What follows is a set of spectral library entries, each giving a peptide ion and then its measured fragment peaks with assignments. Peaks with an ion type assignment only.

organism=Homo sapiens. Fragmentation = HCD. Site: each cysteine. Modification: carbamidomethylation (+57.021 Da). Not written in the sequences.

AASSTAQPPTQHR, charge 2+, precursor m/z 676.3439
115.0876 1 "a(2)"
141.0667 9 "int(AS-H2O)"
143.0824 1 "b(2)"
158.0926 2 "y(1)-NH3"
159.0777 4 "int(AS)"
175.1198 10 "y(1)"
200.1043 2 "int(AQ)"
212.1052 3 "b(3)-H2O"
297.1584 2 "int(AQP)"
299.1368 2 "b(4)-H2O"
309.1562 2 "int(PTQ-H2O)"
312.1804 3 "y(2)"
327.1666 8 "int(PTQ)"
368.2019 3 "y(6) 2+"
400.1853 2 "b(5)-H2O"
541.2868 2 "y(4)"
561.2791 4 "int(PPTQH)"
638.3420 16 "y(5)"
717.3837 3 "y(6)-H2O"
718.3730 7 "y(6)-NH3"
735.3964 100 "y(6)"
845.4467 2 "y(7)-H2O"
846.4280 7 "y(7)-NH3"
863.4534 3 "y(7)"
934.4874 7 "y(8)"
1035.5380 3 "y(9)"
1122.5741 3 "y(10)"
1209.6179 2 "y(11)"
Estimated confidence: 0.99

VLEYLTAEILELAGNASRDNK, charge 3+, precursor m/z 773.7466
129.1023 13 "y(1)-H2O"
136.0756 11 "Imm-Y"
147.1126 6 "y(1)"
173.0924 15 "int(TA)"
185.1650 100 "a(2)"
197.1284 6 "int(LT-H2O)"
201.0873 5 "int(AE)"
213.1599 65 "b(2)"
215.1391 19 "int(LT)"
243.1338 26 "int(LE)"
249.1597 9 "int(YL-CO)"
261.1554 12 "y(2)"
265.1186 20 "int(EY-CO)"
277.1540 11 "int(YL)"
293.1134 21 "int(EY)"
302.1349 24 "int(TAE)"
314.1714 12 "int(AEI)"
342.2026 25 "b(3)"
356.2184 8 "int(EIL)"
388.1878 7 "int(LEY-H2O)"
406.1964 17 "int(LEY)"
415.2190 18 "int(LTAE)"
505.2657 6 "b(4)"
507.2437 6 "int(EYLT)"
619.3138 6 "y(5)"
690.3553 8 "y(6)"
700.8811 6 "y(13) 2+"
800.9235 7 "y(15) 2+"
804.3998 9 "y(7)"
844.3968 7 "y(8)-NH3"
851.4404 13 "y(16) 2+"
861.4188 61 "y(8)"
907.9893 10 "y(17) 2+"
915.4288 8 "y(9)-NH3"
932.4546 60 "y(9)"
989.5209 9 "y(18) 2+"
1045.5372 41 "y(10)"
1174.5826 44 "y(11)"
1287.6647 49 "y(12)"
1400.7476 20 "y(13)"
1529.7866 14 "y(14)"
1600.8239 11 "y(15)"
1701.8799 6 "y(16)"
Estimated confidence: 0.99

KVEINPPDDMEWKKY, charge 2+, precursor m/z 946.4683
159.0917 24 "Imm-W"
201.1236 10 "int(VE-CO)"
228.1711 13 "b(2)"
229.1186 16 "int(VE)"
257.1978 11 "int(KK)"
293.1504 12 "y(2)-NH3"
310.1758 45 "y(2)"
315.1812 21 "int(WK)"
339.2034 14 "b(3)-H2O"
357.2126 31 "b(3)"
425.1657 29 "int(PPDD)"
438.2714 18 "y(3)"
442.3012 34 "a(4)"
452.2887 10 "b(4)-H2O"
454.2296 10 "int(EINP)"
470.2964 31 "b(4)"
556.2073 18 "int(PPDDM)"
567.3129 53 "b(5)-NH3"
584.3395 28 "b(5)"
588.1987 10 "int(PDDME)"
624.3484 17 "y(4)"
654.8000 22 "y(10) 2+"
681.3971 8 "b(6)"
685.2495 56 "int(PPDDME)"
774.2800 12 "int(PDDMEW)"
884.4363 9 "y(6)"
937.4648 13 "precursor-H2O 2+"
1008.5042 9 "b(9)"
1211.5452 26 "y(9)"
1268.5811 17 "b(11)"
1308.5909 100 "y(10)"
1422.6364 27 "y(11)"
1454.6575 19 "b(12)"
Estimated confidence: 0.99